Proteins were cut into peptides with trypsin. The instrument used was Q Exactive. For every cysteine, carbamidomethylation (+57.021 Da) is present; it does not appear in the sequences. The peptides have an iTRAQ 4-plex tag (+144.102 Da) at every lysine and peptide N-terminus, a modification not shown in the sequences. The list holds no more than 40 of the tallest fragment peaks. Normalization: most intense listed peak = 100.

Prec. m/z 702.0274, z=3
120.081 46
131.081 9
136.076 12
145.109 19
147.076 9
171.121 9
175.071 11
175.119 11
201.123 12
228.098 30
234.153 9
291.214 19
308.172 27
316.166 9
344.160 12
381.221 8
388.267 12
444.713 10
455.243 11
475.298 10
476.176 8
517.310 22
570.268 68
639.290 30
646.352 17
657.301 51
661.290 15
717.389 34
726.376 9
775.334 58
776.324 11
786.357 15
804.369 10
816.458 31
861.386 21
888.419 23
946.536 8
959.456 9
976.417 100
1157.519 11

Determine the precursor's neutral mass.
That works out to 2103.060 Da: (m/z − 1.00728) × 3.

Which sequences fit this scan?
DTNGENIAESLVAEGLATR (0.99)

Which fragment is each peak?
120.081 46 ?
131.081 9 ?
136.076 12 ?
145.109 19 whole tag
147.076 9 ?
171.121 9 ?
175.071 11 ?
175.119 11 y1+
201.123 12 ?
228.098 30 ?
234.153 9 ?
291.214 19 ?
308.172 27 ?
316.166 9 ?
344.160 12 ?
381.221 8 ?
388.267 12 ?
444.713 10 ?
455.243 11 ?
475.298 10 ?
476.176 8 ?
517.310 22 y5+
570.268 68 ?
639.290 30 ?
646.352 17 y6+
657.301 51 ?
661.290 15 b5+
717.389 34 y7+
726.376 9 ?
775.334 58 b6+
776.324 11 ?
786.357 15 ?
804.369 10 ?
816.458 31 y8+
861.386 21 ?
888.419 23 b7+
946.536 8 ?
959.456 9 b8+
976.417 100 ?
1157.519 11 b10-H2O+

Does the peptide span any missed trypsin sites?
There are none.

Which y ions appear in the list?
y1, y5, y6, y7 and y8.

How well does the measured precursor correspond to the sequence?
That is an error of +1.8 ppm, since the calculated m/z is 702.0261.